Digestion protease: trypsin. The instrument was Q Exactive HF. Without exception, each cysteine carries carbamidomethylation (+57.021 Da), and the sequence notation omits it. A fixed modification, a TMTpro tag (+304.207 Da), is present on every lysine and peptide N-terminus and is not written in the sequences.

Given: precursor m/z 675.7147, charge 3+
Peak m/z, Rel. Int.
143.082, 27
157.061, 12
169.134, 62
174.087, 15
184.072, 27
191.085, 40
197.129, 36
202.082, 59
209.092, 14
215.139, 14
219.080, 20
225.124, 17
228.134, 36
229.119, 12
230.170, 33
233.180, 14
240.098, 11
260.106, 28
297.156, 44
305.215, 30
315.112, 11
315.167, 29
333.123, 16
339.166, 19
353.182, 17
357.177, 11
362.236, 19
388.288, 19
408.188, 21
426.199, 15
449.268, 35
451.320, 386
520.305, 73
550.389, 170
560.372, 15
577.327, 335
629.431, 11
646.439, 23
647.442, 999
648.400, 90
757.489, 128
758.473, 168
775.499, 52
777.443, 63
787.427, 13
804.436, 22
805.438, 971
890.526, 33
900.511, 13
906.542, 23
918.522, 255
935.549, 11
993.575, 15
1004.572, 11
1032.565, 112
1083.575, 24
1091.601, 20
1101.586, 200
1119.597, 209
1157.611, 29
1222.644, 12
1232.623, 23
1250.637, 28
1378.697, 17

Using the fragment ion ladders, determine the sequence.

The neutral mass calculated from the precursor m/z 675.7147 and charge 3+ is 2024.122 Da.

With water plus a proton (19.018) as the starting point, the y ladder from the C-terminus reads:
y1 451.320: +432.302 = K(+304.21)
y2 550.389: +99.069 = V
y3 647.442: +97.053 = P
y4 775.499: +128.057 = Q
y5 906.542: +131.043 = M
y6 993.575: +87.033 = S
From the last y ion to the intact peptide (MH+): 1031.55 = a gap, left open

Here is the b series, read from the N-terminus and starting from a proton (1.007):
b1 362.236: +361.229 = G with the terminal +304.21
b2 449.268: +87.032 = S
b3 520.305: +71.037 = A
b4 577.327: +57.022 = G
b6 805.438: +228.111 = a gap that could be D + L/I, or E + V, or M + P
b7 918.522: +113.084 = L/I
b8 1032.565: +114.043 = N
b9 1119.597: +87.032 = S
b10 1250.637: +131.040 = M
b11 1378.697: +128.060 = Q
Step from the last b ion to MH+ less water: 628.42 = a gap, left open

Partial sequence: GSAG<228.111>LNSMQPVK. L is written for L/I.

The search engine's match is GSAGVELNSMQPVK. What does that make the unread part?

VE weighs 228.111, for the gap of 228.111.
The whole peptide comes to 2024.122 Da, against 2024.122 measured.

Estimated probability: 0.99
Fragment matches:
m/z 169.134: int. PV-CO
m/z 174.087: int. NS-CO
m/z 184.072: int. NS-H2O
m/z 191.085: int. SM-CO
m/z 197.129: int. PV
m/z 202.082: int. NS
m/z 219.080: int. SM
m/z 228.134: int. LN
m/z 229.119: int. VE
m/z 260.106: int. MQ
m/z 297.156: int. LNS-H2O
m/z 305.215: intact tag
m/z 315.112: int. NSM-H2O
m/z 315.167: int. LNS
m/z 333.123: int. NSM
m/z 339.166: int. ELN-H2O
m/z 357.177: int. ELN
m/z 362.236: b1
m/z 449.268: b2
m/z 451.320: y1
m/z 520.305: b3
m/z 550.389: y2
m/z 577.327: b4
m/z 629.431: y3-H2O
m/z 647.442: y3
m/z 757.489: y4-H2O
m/z 758.473: y4-NH3
m/z 775.499: y4
m/z 777.443: a6
m/z 787.427: b6-H2O
m/z 805.438: b6
m/z 890.526: a7
m/z 900.511: b7-H2O
m/z 906.542: y5
m/z 918.522: b7
m/z 993.575: y6
m/z 1004.572: a8
m/z 1032.565: b8
m/z 1091.601: a9
m/z 1101.586: b9-H2O
m/z 1119.597: b9
m/z 1222.644: a10
m/z 1232.623: b10-H2O
m/z 1250.637: b10
m/z 1378.697: b11